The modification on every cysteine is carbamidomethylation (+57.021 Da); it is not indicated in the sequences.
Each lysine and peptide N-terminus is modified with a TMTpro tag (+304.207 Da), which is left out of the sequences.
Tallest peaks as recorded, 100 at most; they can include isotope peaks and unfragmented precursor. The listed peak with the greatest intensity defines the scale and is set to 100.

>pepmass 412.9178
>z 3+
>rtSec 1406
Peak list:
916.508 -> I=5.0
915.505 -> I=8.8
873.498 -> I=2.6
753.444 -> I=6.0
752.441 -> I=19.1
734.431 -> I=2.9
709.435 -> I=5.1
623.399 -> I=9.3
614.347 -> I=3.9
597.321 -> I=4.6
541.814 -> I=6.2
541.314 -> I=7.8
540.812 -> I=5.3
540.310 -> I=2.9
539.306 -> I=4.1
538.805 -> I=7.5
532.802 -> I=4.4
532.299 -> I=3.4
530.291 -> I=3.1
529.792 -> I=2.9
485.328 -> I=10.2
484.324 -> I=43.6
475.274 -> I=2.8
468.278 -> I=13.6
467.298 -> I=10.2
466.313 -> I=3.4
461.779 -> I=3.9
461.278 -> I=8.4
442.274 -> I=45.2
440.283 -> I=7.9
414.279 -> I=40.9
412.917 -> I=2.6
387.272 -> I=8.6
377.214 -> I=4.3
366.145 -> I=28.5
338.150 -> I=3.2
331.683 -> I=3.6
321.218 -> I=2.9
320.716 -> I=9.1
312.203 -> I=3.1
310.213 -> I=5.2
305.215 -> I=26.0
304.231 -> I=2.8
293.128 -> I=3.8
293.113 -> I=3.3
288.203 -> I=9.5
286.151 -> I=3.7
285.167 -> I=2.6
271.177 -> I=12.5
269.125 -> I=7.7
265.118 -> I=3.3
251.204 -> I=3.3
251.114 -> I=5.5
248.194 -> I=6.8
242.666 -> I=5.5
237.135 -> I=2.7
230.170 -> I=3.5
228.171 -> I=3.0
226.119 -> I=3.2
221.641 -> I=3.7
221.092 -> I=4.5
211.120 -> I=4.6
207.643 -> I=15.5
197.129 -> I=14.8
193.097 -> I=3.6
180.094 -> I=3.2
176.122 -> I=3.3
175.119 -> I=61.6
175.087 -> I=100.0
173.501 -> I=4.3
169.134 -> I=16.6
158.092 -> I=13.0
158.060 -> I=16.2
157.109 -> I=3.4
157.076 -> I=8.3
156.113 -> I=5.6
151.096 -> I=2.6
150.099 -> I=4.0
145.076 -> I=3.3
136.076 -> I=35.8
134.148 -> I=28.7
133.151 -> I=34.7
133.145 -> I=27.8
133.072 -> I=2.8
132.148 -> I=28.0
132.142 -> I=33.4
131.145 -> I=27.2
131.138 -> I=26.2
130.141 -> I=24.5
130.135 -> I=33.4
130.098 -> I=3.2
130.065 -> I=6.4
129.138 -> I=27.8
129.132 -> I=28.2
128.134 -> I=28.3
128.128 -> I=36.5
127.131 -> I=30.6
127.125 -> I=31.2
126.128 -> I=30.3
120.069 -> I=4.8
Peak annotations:
reporter 126.128
reporter 127.125
reporter 127.131
reporter 128.128
reporter 128.134
reporter 129.132
reporter 129.138
reporter 130.135
reporter 130.141
reporter 131.138
reporter 131.145
reporter 132.142
reporter 132.148
reporter 133.145
reporter 133.151
reporter 134.148
immonium Y 136.076
y1-H2O 157.109
y1-NH3 158.092
y1 175.119
y1 iso1 176.122
y4++ 242.666
y2-NH3 271.177
y2 288.203
intact tag 305.215
int(PVL) 310.213
y5-NH3++ 312.203
y5++ 320.716
y5++ iso1 321.218
b3++ 377.214
y3 387.272
p+++ 412.917
a1 440.283
y4-H2O 466.313
y4-NH3 467.298
b1 468.278
b5++ 475.274
y4 484.324
y4 iso1 485.328
b2 597.321
y5-NH3 623.399
y6-NH3 752.441
y6-NH3 iso1 753.444
Likeliest peptide: YERPVLR (near certain)
Mods: only the fixed ones | Chemical formula: C50[13C]7H94N14[15N]2O14 | Share of listed intensity explained: 62% | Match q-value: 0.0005

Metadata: The specimen is from Rattus norvegicus. Experimental condition: material: whole brain. Proteins were digested with trypsin. These are HCD spectra acquired on Orbitrap Fusion.